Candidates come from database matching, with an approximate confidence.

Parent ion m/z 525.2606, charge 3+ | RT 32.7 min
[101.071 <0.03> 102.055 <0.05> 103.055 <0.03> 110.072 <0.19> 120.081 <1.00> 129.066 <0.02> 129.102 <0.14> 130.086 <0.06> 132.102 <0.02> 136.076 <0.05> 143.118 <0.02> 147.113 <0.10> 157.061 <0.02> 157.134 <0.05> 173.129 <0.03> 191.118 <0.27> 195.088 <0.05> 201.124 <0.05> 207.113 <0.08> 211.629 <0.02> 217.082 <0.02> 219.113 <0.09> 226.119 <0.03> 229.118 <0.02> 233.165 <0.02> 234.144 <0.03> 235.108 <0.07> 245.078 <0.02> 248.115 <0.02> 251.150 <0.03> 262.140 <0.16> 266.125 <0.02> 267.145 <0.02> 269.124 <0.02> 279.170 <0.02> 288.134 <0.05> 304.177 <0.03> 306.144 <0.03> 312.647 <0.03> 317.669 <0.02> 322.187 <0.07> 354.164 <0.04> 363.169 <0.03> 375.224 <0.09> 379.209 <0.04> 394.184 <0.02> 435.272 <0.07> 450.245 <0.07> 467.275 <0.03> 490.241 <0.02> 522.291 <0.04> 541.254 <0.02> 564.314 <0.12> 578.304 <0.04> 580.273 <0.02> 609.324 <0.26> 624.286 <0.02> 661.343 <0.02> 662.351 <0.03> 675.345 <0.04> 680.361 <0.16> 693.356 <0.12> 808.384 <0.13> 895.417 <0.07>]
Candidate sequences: {"ALHGAQTSDEERFL": "confident, 99%"}
Mods: none; Chemical formula: C67H104N20O24; Error: +4.3 ppm; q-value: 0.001; Neutral mass: 1572.760 Da; Cleavage: one end was not made by the enzyme; Residues the ladder does not order: A1-H3
Peak annotations: 101.071 -> imm(Q), 102.055 -> imm(E), 110.072 -> imm(H), 120.081 -> imm(F), 129.066 -> int GA, 132.102 -> y(1), 157.134 -> a(2), 195.088 -> int HG, 217.082 -> int DE-CO, 245.078 -> int DE, 251.150 -> int LH, 266.125 -> int HGA, 279.170 -> y(2), 304.177 -> b(3)-H2O, 322.187 -> b(3), 379.209 -> b(4), 394.184 -> int HGAQ, 435.272 -> y(3), 450.245 -> b(5), 564.314 -> y(4), 578.304 -> b(6), 661.343 -> b(7)-H2O, 675.345 -> y(5)-H2O, 693.356 -> y(5), 808.384 -> y(6), 895.417 -> y(7)

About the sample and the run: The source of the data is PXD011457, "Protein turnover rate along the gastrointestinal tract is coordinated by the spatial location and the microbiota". The material is from Mus musculus. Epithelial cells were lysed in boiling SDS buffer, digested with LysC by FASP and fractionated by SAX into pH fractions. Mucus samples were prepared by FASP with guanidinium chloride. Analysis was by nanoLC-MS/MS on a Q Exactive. The sample: fraction: SAX fraction pH 3. Frag. method: HCD.